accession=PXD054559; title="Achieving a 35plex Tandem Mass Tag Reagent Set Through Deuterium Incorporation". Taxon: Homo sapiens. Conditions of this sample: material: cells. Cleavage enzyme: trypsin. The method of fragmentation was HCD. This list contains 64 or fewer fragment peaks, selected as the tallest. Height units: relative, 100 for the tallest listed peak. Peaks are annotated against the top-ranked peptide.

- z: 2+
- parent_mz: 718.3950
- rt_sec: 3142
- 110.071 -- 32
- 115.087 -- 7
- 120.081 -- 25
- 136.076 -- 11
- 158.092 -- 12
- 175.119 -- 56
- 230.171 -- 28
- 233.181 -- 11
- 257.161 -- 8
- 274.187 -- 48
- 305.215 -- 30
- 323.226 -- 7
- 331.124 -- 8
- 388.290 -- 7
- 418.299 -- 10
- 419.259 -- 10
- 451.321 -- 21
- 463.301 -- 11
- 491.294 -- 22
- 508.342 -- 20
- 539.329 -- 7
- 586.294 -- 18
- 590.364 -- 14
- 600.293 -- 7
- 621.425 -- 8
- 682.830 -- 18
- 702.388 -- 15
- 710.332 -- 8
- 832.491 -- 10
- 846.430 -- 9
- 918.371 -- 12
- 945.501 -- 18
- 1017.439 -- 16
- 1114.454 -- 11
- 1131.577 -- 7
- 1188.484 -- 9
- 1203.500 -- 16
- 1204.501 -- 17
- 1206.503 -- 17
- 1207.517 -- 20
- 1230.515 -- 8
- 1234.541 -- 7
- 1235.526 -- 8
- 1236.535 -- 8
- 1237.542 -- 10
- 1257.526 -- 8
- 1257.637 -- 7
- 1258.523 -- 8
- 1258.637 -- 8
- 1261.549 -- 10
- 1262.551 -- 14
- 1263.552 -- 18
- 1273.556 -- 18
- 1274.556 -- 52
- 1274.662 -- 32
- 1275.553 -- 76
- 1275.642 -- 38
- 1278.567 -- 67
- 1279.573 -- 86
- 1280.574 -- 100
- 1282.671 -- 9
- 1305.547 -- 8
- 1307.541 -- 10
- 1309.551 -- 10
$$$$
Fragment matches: 175.12 y1 +R, 274.19 y2 +V, 846.43 y7, 945.50 y8 +V, 491.29 b1 +(+304.21)-W, 590.36 b2 +V, 832.49 b4 +EI, 158.09 y1-NH3, 257.16 y2-NH3, 586.29 y5-H2O, 463.30 a1, 305.22 whole tag
Matches: {"(+304.21)-WVEISNEVR": 0.99}
PTMs: a TMTpro tag on the N-terminus | Mass error: -2.6 ppm | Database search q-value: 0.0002 | Source protein: Nucleolar transcription factor 1 (UBTF, P17480) | Order taken from the database: E3-I4, S5-E7